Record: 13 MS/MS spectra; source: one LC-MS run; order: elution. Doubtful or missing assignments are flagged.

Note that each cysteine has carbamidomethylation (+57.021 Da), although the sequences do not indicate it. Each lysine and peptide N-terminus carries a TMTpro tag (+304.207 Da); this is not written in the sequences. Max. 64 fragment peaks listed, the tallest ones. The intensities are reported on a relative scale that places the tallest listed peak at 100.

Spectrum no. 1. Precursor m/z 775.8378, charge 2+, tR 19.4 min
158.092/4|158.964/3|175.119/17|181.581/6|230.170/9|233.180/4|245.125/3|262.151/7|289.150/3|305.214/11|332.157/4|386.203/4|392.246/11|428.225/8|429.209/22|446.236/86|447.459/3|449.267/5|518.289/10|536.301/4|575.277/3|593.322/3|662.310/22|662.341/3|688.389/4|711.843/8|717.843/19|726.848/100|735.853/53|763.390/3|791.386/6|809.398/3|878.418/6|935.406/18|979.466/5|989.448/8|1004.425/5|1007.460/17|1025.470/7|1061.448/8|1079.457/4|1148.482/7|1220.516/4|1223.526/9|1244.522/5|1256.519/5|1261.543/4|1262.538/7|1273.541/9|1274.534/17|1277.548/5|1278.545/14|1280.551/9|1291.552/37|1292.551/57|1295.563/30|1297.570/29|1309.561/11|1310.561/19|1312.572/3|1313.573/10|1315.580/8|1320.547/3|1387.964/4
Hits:
1) SGSGS(ph)ESEPSSR (prob. 70%)
2) SGS(ph)GSESEPSSR (prob. 25%)
3) SGSGSES(ph)EPSSR (prob. 5%)
The site of the modification is ambiguous.
Source protein: Segment polarity protein dishevelled homolog DVL-2 (DVL2, O14641)
Annotation (top candidate): y1 +R at 175.119, y2 +S at 262.151, y4 +PS at 446.236, y5 +E at 575.277, y6 +S at 662.310, b1 +S at 392.246, b2 +G at 449.267, b3 +S at 536.301, b4 +G at 593.322, y1-NH3 at 158.092, y2-NH3 at 245.125, y3-NH3 at 332.157, y4-H2O at 428.225, y4-NH3 at 429.209, y10-H3PO4 at 1004.425, y11-H3PO4 at 1061.448, b3-H2O at 518.289, b5-H3PO4 at 662.341, b6-H3PO4 at 791.386, b7-H3PO4 at 878.418, b8-H3PO4 at 1007.460, p-H3PO4++ at 726.848, whole tag at 305.214

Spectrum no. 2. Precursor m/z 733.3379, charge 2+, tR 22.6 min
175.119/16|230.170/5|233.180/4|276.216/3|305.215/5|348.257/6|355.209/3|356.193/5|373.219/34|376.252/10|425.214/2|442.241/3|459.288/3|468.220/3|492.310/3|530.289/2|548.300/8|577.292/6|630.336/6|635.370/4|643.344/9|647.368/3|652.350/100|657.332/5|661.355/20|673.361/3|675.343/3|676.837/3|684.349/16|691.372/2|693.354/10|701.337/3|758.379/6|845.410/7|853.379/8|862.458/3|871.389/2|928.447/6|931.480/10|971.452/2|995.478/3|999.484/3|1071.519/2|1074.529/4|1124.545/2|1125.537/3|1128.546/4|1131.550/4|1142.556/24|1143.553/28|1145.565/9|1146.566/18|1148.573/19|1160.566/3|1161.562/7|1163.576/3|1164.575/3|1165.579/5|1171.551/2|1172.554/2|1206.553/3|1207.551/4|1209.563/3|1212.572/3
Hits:
1) AM(ox)STSQS(ph)PTR (prob. 60%)
2) AM(ox)ST(ph)SQSPTR (prob. 35%)
The site of the modification is ambiguous.
Source protein: Zinc finger protein with KRAB and SCAN domains 8 (ZKSCAN8, Q15776)
Annotation (top candidate): y1 +R at 175.119, y3 +PT at 373.219, b1 +A at 376.252, y3-H2O at 355.209, y3-NH3 at 356.193, y4-H3PO4 at 442.241, y6-H3PO4 at 657.332, y7-H3PO4 at 758.379, y8-H3PO4 at 845.410, b2-CH4SO at 459.288, b4-CH4SO at 647.368, b4-H2O at 693.354, b6-CH4SO at 862.458, b7-H3PO4 at 995.478, a1 at 348.257, p-H3PO4++ at 684.349, p-CH4SO++ at 701.337, whole tag at 305.215

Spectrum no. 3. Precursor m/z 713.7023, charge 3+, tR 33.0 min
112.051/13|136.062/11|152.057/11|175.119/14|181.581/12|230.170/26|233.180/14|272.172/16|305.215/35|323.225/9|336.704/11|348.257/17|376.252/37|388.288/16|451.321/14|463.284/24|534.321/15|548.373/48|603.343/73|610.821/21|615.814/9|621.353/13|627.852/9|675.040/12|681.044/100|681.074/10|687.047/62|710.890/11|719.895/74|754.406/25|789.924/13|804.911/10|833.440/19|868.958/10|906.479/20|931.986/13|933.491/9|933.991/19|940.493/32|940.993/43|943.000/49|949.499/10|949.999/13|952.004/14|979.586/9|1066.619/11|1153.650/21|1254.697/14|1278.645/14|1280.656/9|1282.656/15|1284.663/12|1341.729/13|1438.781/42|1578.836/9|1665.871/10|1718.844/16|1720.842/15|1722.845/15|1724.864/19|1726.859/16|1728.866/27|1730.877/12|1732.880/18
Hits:
1) ASAS(ph)PSTSSTSSRPK (prob. 70%)
2) ASASPS(ph)TSSTSSRPK (prob. 25%)
The site of the modification is ambiguous.
Source protein: Phosphatase and actin regulator 2 (PHACTR2, O75167)
Annotation (top candidate): y1 +K at 451.321, y2 +P at 548.373, y6 at 979.586, y7 +S at 1066.619, y8 +S at 1153.650, y9 +T at 1254.697, y9++ at 627.852, y10 +S at 1341.729, y11 +P at 1438.781, y11++ at 719.895, b1 +A at 376.252, b2 +S at 463.284, b3 +A at 534.321, y11-H2O++ at 710.890, y12-H3PO4++ at 754.406, y13-H3PO4 at 1578.836, y13-H3PO4++ at 789.924, y14-H3PO4 at 1665.871, y14-H3PO4++ at 833.440, b4-H3PO4 at 603.343, a1 at 348.257, p-H3PO4+++ at 681.044, whole tag at 305.215

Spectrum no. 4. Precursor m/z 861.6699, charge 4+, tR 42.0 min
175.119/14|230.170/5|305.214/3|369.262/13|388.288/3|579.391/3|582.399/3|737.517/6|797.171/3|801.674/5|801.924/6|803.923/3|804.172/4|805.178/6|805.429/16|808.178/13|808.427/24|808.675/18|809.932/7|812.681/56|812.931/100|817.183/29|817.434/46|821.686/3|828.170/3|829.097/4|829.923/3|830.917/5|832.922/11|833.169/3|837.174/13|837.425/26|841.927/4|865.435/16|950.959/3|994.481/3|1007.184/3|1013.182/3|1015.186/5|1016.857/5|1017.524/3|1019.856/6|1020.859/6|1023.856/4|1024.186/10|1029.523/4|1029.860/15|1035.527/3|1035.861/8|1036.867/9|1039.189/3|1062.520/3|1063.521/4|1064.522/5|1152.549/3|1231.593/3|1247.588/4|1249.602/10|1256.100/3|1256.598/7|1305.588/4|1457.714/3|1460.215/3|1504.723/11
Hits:
1) KPS(ph)GGSSRGNS(ph)RPGTPSAEGGSTSSTLR (prob. 40%)
2) KPSGGS(ph)SRGNS(ph)RPGTPSAEGGSTSSTLR (prob. 20%)
3) KPSGGSS(ph)RGNS(ph)RPGTPSAEGGSTSSTLR (prob. 15%)
4) none of these (prob. 25%)
The site of the modification is ambiguous.
Annotation (top candidate): y1 +R at 175.119, y9 at 865.435, y10 +E at 994.481, y12 +SA at 1152.549, y13 +P at 1249.602, y16 +PGT at 1504.723, y17++ +R at 830.917, b1 +K at 737.517, b1++ at 369.262, y13-H2O at 1231.593, y20-H3PO4++ at 950.959, p-H3PO4++++ at 837.174, whole tag at 305.214, p-H3PO4++++ 13C at 837.425

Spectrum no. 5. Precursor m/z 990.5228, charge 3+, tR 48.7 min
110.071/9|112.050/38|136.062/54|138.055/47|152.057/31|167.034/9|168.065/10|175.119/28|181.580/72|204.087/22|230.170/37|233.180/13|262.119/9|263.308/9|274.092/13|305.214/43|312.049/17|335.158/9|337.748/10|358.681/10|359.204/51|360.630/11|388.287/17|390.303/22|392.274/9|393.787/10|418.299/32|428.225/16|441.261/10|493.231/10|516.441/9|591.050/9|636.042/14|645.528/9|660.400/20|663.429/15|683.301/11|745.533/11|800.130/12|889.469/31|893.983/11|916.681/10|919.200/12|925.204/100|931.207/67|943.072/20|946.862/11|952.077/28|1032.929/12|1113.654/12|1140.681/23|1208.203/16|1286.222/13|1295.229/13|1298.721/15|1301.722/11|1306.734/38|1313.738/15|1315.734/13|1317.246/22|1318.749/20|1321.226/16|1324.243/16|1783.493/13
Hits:
1) IQNNDNVGKPKS(ph)RS(ph)PSR (prob. 90%)
Intensity explained: 18% | Cleavages seen: 5 of 16 | Source protein: Serine/arginine-rich splicing factor 4 (SRSF4, Q08170)
Annotation: y1 +R at 175.119, y3 +PS at 359.204, b1 +I at 418.299, b3 +QN at 660.400, b5 +ND at 889.469, y4-H3PO4 at 428.225, a1 at 390.303, whole tag at 305.214

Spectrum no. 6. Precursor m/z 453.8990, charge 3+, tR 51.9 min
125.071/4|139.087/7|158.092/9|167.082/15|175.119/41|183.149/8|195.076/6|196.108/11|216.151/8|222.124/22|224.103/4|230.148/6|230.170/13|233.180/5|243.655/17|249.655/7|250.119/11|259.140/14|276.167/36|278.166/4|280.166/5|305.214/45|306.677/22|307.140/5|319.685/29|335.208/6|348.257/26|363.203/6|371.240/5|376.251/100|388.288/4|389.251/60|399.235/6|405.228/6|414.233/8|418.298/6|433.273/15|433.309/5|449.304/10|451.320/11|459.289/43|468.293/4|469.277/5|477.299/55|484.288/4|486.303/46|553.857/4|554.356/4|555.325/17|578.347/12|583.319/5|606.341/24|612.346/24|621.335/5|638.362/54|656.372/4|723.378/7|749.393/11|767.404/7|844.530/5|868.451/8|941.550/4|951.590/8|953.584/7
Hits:
1) ATETS(ph)PLTR (prob. 98%)
Intensity explained: 58% | Cleavages seen: 7 of 8 | Source protein: Kinesin-like protein KIF21B (KIF21B, O75037)
Annotation: y1 +R at 175.119, y2 +T at 276.167, y3 +L at 389.251, y4 +P at 486.303, y4++ at 243.655, b1 +A at 376.251, b2 +T at 477.299, b3 +E at 606.341, y1-NH3 at 158.092, y2-NH3 at 259.140, y3-H2O at 371.240, y4-H2O at 468.293, y4-NH3 at 469.277, y5-H3PO4 at 555.325, y5-H3PO4++ at 278.166, y6-H3PO4 at 656.372, b2-H2O at 459.289, a1 at 348.257, a2 at 449.304, a3 at 578.347, whole tag at 305.214

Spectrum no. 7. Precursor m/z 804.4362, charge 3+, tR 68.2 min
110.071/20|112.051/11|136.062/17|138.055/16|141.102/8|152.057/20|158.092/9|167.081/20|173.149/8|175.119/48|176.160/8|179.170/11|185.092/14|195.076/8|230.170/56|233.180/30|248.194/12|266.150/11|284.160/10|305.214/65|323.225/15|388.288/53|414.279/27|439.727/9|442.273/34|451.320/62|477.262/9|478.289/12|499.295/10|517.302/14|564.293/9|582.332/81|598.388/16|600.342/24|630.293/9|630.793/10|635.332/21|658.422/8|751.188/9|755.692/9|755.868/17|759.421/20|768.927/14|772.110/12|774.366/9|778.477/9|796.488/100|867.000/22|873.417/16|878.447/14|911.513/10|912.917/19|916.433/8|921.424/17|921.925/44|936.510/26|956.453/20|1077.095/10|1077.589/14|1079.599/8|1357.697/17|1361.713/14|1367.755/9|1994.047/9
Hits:
1) HGT(ph)PQKYDPTFK (prob. 85%)
2) HGTPQKY(ph)DPTFK (prob. 10%)
The site of the modification is ambiguous.
Intensity explained: 38% | Cleavages seen: 6 of 11 | Source protein: Choline transporter-like protein 2 (SLC44A2, Q8IWA5)
Annotation (top candidate): y1 +K at 451.320, y2 +F at 598.388, y4 +PT at 796.488, y5 +D at 911.513, b1 +H at 442.273, b2 +G at 499.295, y4-H2O at 778.477, b3-H3PO4 at 582.332, b8-H3PO4++ at 759.421, a1 at 414.279, internal PQK at 658.422, internal PQKYD at 936.510, imm(H) at 110.071, whole tag at 305.214

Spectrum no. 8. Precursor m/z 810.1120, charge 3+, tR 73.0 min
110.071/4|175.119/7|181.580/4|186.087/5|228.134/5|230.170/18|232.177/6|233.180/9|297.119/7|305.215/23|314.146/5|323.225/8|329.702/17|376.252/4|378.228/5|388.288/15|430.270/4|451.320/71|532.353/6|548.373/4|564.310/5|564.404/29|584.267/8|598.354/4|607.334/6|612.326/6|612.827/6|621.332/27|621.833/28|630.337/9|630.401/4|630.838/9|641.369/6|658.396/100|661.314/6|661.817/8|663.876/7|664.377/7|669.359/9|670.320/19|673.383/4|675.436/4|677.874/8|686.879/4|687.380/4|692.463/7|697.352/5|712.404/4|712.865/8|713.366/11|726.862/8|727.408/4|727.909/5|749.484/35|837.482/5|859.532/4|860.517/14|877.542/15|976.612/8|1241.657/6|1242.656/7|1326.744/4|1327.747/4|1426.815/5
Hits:
1) ARGS(ph)PPTSSNIVQGQIK (prob. 99%)
Intensity explained: 69% | Cleavages seen: 9 of 16 | Source protein: WD repeat-containing protein 7 (WDR7, Q9Y4E6)
Annotation: y1 +K at 451.320, y2 +I at 564.404, y3 +Q at 692.463, y4 +G at 749.484, y5 +Q at 877.542, y6 +V at 976.612, b1 +A at 376.252, b2 +R at 532.353, b10++ at 670.320, b11++ +I at 726.862, y3-NH3 at 675.436, y5-NH3 at 860.517, b4-H3PO4 at 658.396, b4-H3PO4++ at 329.702, b5-H3PO4++ at 378.228, b9-H3PO4++ at 564.310, b10-H3PO4 at 1241.657, b10-H3PO4++ at 621.332, b10-H2O++ at 661.314, b11-H3PO4++ at 677.874, b12-H3PO4++ at 727.408, internal QG at 186.087, internal NI at 228.134, internal QGQ at 314.146, internal PPTSSN at 584.267, whole tag at 305.215, b10-H3PO4++ 13C at 621.833, b10-H2O++ 13C at 661.817, b12-H3PO4++ 13C at 727.909, b10-H3PO4 13C at 1242.656

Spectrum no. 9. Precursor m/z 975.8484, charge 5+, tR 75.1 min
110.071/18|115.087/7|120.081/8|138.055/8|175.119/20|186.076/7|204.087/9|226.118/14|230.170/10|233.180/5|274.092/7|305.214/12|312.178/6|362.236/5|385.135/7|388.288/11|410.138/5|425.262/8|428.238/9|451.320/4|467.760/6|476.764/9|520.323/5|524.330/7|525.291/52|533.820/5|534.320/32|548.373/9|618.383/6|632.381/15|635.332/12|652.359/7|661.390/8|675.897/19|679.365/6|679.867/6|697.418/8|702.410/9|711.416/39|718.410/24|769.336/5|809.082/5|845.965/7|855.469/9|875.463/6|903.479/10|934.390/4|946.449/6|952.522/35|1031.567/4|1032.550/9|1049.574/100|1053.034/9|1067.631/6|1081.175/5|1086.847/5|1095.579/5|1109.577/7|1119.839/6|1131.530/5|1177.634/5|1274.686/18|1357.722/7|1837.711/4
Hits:
1) GSGEKPVSAPGDDTES(ph)LHS(ph)QGEEEFDM(ox)PQPPHGHVLHR (prob. 55%)
2) GSGEKPVSAPGDDT(ph)ESLHS(ph)QGEEEFDM(ox)PQPPHGHVLHR (prob. 40%)
The site of the modification is ambiguous.
Source protein: TP53-binding protein 1 (TP53BP1, Q12888)
Annotation (top candidate): y1 +R at 175.119, y2 +H at 312.178, y3 +L at 425.262, y4 +V at 524.330, y5 +H at 661.390, y6 +G at 718.410, y7 +H at 855.469, y7++ at 428.238, y8 +P at 952.522, y8++ at 476.764, y9 +P at 1049.574, y9++ at 525.291, y10 +Q at 1177.634, y11 +P at 1274.686, b1 +G at 362.236, b4 +SGE at 635.332, b5 +K at 1067.631, b5++ at 534.320, b7++ +PV at 632.381, b8++ +S at 675.897, b9++ +A at 711.416, b12++ +PGD at 845.965, b13++ +D at 903.479, y9-NH3 at 1032.550, y12-CH4SO at 1357.722, b9-H2O++ at 702.410, b16-H3PO4++ at 1053.034, b17-H3PO4++ at 1109.577, internal PQ at 226.118, internal PGDD at 385.135, internal FDM(ox) at 410.138, imm(H) at 110.071, imm(F) at 120.081, whole tag at 305.214

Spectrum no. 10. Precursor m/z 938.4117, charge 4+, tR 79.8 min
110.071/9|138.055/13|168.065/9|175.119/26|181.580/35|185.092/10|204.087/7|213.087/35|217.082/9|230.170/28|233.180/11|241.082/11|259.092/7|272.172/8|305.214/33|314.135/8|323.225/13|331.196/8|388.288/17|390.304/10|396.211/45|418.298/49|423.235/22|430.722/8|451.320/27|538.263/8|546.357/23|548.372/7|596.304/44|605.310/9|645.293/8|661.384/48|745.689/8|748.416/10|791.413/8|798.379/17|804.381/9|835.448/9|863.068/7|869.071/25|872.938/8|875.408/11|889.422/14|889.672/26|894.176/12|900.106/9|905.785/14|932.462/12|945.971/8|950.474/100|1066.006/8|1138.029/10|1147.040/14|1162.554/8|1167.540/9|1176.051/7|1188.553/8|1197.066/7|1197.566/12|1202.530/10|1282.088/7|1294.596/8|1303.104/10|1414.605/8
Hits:
1) LQDSSDPDTGSEEEGSSRLS(ph)PPHS(ph)PRDFTR (prob. 65%)
2) LQDSSDPDTGSEEEGSS(ph)RLSPPHS(ph)PRDFTR (prob. 5%)
3) LQDSSDPDTGSEEEGS(ph)SRLSPPHS(ph)PRDFTR (prob. 5%)
4) LQDSSDPDTGS(ph)EEEGSSRLSPPHS(ph)PRDFTR (prob. 5%)
5) none of these (prob. 20%)
The site of the modification is ambiguous.
Source protein: Rho guanine nucleotide exchange factor 2 (ARHGEF2, Q92974)
Annotation (top candidate): y1 +R at 175.119, y3 +FT at 423.235, y4 +D at 538.263, y6 +PR at 791.413, y6++ at 396.211, y10++ at 645.293, b1 +L at 418.298, b2 +Q at 546.357, b3 +D at 661.384, b4 +S at 748.416, b5 +S at 835.448, b6 +D at 950.474, b8 +PD at 1162.554, y7-H3PO4++ at 430.722, y10-H3PO4++ at 596.304, b6-H2O at 932.462, a1 at 390.304, internal DP-CO at 185.092, internal DP at 213.087, internal DT at 217.082, internal EE-H2O at 241.082, internal EE at 259.092, internal PDT at 314.135, imm(H) at 110.071, whole tag at 305.214

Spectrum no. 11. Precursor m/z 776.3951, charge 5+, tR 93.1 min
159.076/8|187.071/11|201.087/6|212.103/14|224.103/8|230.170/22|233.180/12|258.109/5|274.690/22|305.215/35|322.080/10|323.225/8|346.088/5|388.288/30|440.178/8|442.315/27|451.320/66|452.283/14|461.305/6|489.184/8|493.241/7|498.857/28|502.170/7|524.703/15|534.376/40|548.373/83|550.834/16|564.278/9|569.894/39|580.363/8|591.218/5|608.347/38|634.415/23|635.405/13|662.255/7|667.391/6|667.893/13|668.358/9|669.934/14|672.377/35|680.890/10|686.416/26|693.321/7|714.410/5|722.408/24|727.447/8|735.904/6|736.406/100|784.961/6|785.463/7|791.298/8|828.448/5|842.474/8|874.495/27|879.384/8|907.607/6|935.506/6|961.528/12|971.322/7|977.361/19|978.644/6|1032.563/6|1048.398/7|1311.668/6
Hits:
1) FTDKDQQPSGS(ph)EGEDDDAEAALKK (prob. 80%)
2) FTDKDQQPS(ph)GSEGEDDDAEAALKK (prob. 20%)
The site of the modification is ambiguous.
Source protein: THUMP domain-containing protein 1 (THUMPD1, Q9NXG2)
Annotation (top candidate): y1 +K at 451.320, y2++ +K at 442.315, y3++ +L at 498.857, y4++ +A at 534.376, y5++ +A at 569.894, y6++ +E at 634.415, y7++ +A at 669.934, y8++ +D at 727.447, y9++ +D at 784.961, y10++ +D at 842.474, y12++ +GE at 935.506, b1 +F at 452.283, b3 +TD at 668.358, b4++ +K at 550.834, b5++ +D at 608.347, b6++ +Q at 672.377, b7++ +Q at 736.406, b9++ +PS at 828.448, internal EG-CO at 159.076, internal EG at 187.071, internal AE at 201.087, internal DDD at 346.088, whole tag at 305.215, y9++ 13C at 785.463

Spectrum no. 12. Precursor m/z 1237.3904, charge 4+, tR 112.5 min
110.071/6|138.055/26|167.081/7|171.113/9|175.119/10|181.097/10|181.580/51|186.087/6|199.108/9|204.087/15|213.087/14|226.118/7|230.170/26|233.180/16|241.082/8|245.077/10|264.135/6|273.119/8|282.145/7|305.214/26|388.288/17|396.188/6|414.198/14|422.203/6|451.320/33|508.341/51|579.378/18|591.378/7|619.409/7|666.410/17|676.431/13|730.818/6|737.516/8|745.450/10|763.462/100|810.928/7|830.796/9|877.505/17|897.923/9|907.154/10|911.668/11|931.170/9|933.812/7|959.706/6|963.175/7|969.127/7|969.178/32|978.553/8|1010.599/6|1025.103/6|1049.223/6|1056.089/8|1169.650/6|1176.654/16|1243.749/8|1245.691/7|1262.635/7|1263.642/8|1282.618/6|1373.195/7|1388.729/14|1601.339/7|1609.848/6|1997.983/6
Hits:
1) KYTLENKEEGS(ph)LSDTEADAVSGQLPDPTTNPSAGK (prob. 25%)
2) KYTLENKEEGSLS(ph)DTEADAVSGQLPDPTTNPSAGK (prob. 25%)
3) KYTLENKEEGSLSDTEADAVS(ph)GQLPDPTTNPSAGK (prob. 20%)
4) KYTLENKEEGSLSDT(ph)EADAVSGQLPDPTTNPSAGK (prob. 15%)
5) none of these (prob. 15%)
The site of the modification is ambiguous.
Source protein: Leucine-rich repeat-containing protein 47 (LRRC47, Q8N1G4)
Annotation (top candidate): y1 +K at 451.320, y2 +G at 508.341, y3 +A at 579.378, y4 +S at 666.410, y5 +P at 763.462, y6 +N at 877.505, y7 +T at 978.553, y9 +PT at 1176.654, y11 +PD at 1388.729, b1 +K at 737.516, b5 at 1243.749, y5-H2O at 745.450, internal SGQ at 273.119, internal PTTN at 414.198, whole tag at 305.214

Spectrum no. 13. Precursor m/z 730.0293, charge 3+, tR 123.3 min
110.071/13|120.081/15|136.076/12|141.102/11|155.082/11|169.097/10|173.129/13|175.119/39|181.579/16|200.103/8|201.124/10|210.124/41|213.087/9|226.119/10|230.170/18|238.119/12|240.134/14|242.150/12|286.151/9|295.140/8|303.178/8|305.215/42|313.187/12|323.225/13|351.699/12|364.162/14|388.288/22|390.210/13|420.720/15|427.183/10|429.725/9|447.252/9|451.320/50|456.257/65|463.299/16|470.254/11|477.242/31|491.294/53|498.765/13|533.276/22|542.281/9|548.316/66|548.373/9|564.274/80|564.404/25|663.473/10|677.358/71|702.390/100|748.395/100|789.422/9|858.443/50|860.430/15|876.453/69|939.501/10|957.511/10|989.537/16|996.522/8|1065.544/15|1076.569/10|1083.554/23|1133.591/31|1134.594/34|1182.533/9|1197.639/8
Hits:
1) WGPGSS(ph)VGSLQALSSSQR (prob. 85%)
2) WGPGS(ph)SVGSLQALSSSQR (prob. 10%)
The site of the modification is ambiguous.
Intensity explained: 61% | Cleavages seen: 15 of 17 | Source protein: Nestin (NES, P48681)
Annotation (top candidate): y1 +R at 175.119, y2 +Q at 303.178, y3 +S at 390.210, y4 +S at 477.242, y5 +S at 564.274, y6 +L at 677.358, y7 +A at 748.395, y8 +Q at 876.453, y9 +L at 989.537, y10 +S at 1076.569, y11 +G at 1133.591, b1 +W at 491.294, b2 +G at 548.316, b4 +PG at 702.390, b5 +S at 789.422, y2-NH3 at 286.151, y8-H2O++ at 429.725, b6-H3PO4 at 858.443, b7-H3PO4 at 957.511, a1 at 463.299, internal GP at 155.082, internal SL-CO at 173.129, internal QA at 200.103, internal SL at 201.124, internal LQ at 242.150, internal LQA at 313.187, whole tag at 305.215, y11 13C at 1134.594

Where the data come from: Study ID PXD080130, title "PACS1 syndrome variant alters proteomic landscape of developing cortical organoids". Origin (species): Homo sapiens. Recorded for this sample: material: cortical organoids. Digestion: trypsin. Precursors were fragmented using HCD; instrument: Orbitrap Fusion Lumos.